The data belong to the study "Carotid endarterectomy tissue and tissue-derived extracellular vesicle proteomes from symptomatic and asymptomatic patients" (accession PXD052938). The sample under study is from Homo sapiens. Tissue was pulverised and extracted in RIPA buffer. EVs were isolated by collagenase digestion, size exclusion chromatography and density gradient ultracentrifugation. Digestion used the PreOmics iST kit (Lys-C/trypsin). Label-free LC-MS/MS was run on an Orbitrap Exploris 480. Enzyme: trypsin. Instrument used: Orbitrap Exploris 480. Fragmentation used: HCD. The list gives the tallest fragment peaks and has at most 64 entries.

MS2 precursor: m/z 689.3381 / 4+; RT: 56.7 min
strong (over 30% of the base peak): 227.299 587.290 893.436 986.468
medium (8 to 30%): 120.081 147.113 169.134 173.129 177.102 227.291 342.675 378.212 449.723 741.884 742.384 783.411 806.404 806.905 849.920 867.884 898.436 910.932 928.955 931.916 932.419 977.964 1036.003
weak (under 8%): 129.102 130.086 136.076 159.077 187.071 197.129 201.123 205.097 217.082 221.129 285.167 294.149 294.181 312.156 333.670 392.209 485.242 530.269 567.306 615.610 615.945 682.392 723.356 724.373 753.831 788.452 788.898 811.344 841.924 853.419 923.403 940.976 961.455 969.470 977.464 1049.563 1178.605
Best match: RQTSGGPVDASSEYQQELERELFK (99%)
Intensity explained: 70% | Bond coverage: 12 of 23 | From protein: ATP synthase peripheral stalk subunit F6, mitochondrial (ATP5PF, P18859) | Residues the ladder does not order: R1-Q2, T3-G5, Y14-L22
Peak labels: y1 (147.113); y2 (294.181); y11 2+ (741.884); y12 2+ (806.404); y13 2+ (849.920); y14 2+ (893.436); y15 2+ (928.955); y16 2+ (986.468); y17 2+ (1036.003); y18 3+ (723.356); b2 (285.167); b5 (530.269); b6 (587.290); b6 2+ (294.149); b7 2+ (342.675); b8 (783.411); b8 2+ (392.209); b9 (898.436); b9 2+ (449.723); b10 (969.470); b10 2+ (485.242); y1-H2O (129.102); y1-NH3 (130.086); y16-H2O 2+ (977.464); y16-NH3 2+ (977.964); b7-H2O 2+ (333.670); int. AS (159.077); int. PV-CO (169.134); int. DA (187.071); int. PV (197.129); int. SE (217.082); int. PVD (312.156); imm. F (120.081); imm. Y (136.076); y11 2+ M+1 (742.384); y12 2+ M+1 (806.905)